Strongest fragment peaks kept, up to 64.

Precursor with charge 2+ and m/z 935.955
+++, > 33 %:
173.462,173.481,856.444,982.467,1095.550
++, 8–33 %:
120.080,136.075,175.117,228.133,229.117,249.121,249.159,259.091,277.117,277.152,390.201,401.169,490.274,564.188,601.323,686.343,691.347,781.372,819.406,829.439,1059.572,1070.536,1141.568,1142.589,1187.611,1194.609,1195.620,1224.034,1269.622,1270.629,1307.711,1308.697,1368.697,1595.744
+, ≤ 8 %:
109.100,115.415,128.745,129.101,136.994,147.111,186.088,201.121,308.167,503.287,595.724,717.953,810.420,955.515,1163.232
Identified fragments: y1 +R = 175.117 | y4 +AML = 490.274 | y6 +SN = 691.347 | y7 +Q = 819.406 | y8 +Y = 982.467 | y9 +L = 1095.550 | y10 +V = 1194.609 | y11 +L = 1307.711 | b2 +FE = 277.117 | b5 +DGD = 564.188 | a2 = 249.121 | imm F = 120.080 | imm Y = 136.075 | y10 isotope = 1195.620
Peptide call: FEDGDLVLYQSNAMLR
Chance of being right: 0.99
Alternative assignments: n/a
Elemental formula: C82H127N21O27S
Theoretical neutral mass: 1869.8931 Da
Intensity explained: 39%
Bonds covered: 9 of 15
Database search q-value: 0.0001
Precursor neutral mass: 1869.895 Da

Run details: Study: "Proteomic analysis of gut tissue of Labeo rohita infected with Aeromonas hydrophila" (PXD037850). Sample source (organism): Labeo rohita. Sample conditions: material: intestine tissue; treatment: vehicle (PBS injection); time: 48 hours post infection. enzyme=trypsin. Instrument and fragmentation method: Orbitrap Fusion, HCD.